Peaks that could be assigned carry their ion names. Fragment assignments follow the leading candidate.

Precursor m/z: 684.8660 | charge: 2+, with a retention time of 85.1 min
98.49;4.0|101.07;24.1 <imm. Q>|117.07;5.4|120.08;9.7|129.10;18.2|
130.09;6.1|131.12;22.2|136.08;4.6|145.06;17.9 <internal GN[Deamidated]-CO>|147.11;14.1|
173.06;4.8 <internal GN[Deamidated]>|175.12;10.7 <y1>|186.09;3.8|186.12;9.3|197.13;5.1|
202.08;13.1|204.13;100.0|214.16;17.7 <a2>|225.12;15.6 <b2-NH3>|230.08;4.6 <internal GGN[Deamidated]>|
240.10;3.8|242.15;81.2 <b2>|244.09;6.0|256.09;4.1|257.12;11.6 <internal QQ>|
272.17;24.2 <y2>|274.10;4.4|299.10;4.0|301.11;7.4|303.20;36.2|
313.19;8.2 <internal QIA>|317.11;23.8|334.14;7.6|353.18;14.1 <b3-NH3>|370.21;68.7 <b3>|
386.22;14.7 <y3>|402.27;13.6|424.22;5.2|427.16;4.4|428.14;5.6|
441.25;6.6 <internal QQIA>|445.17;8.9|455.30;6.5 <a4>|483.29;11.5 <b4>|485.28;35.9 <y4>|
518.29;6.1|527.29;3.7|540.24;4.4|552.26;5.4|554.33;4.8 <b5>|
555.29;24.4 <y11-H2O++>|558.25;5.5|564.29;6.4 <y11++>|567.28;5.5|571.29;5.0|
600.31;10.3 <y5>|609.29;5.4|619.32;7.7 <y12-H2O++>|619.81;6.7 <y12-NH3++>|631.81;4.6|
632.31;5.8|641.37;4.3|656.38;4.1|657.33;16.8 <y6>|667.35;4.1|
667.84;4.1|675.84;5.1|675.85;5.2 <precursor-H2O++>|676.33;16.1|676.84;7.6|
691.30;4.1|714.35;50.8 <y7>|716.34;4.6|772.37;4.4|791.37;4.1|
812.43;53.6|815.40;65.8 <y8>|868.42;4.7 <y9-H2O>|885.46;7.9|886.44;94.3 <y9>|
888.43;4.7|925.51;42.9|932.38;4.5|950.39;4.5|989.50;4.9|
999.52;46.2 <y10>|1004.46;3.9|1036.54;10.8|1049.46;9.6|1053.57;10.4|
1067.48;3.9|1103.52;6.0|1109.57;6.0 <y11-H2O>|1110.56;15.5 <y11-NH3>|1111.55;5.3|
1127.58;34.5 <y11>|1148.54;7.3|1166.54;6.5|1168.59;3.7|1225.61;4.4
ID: LQQIATGGN[Deamidated]VNPR 0.99
Modifications: deamidation on N9 | Calculated mass: 1367.7157 Da | Bond coverage: 11 of 12 | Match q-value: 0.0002 | Precursor neutral mass: 1367.717 Da

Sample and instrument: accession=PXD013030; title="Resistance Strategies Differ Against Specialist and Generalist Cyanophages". Sample details: organism: Synechococcus; treatment: cyanophage infection. Proteins were subjected to digestion with trypsin. Instrument used: Q Exactive. Fragmentation used: HCD.